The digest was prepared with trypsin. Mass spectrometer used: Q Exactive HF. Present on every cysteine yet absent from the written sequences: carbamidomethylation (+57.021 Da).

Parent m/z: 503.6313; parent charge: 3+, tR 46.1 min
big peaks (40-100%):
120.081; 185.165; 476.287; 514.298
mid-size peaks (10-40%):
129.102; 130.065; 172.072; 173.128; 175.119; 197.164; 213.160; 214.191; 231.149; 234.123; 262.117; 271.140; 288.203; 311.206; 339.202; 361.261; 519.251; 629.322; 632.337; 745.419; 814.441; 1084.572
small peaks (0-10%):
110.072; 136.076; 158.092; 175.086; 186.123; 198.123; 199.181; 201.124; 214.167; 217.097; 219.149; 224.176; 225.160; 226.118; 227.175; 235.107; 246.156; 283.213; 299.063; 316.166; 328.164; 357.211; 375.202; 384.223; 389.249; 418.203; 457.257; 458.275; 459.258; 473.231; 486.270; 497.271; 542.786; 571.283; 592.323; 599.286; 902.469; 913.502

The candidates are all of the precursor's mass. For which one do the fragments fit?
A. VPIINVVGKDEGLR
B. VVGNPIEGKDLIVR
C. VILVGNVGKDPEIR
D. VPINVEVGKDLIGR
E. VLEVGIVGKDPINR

Answer C: VILVGNVGKDPEIR. The b and y ion matches total 2 for A, 1 for B, 11 for C, 1 for D and 2 for E.

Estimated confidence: confident
Ion assignments:
y1-NH3: 158.092
y1: 175.119
a2: 185.165
b2: 213.160
internal VGN: 271.140
y2: 288.203
internal LVGN: 384.223
y8 2+: 457.257
y4-NH3: 497.271
y4: 514.298
y10 2+: 542.786
y11 2+: 592.323
y5: 629.322
y7: 814.441
y8: 913.502
y10: 1084.572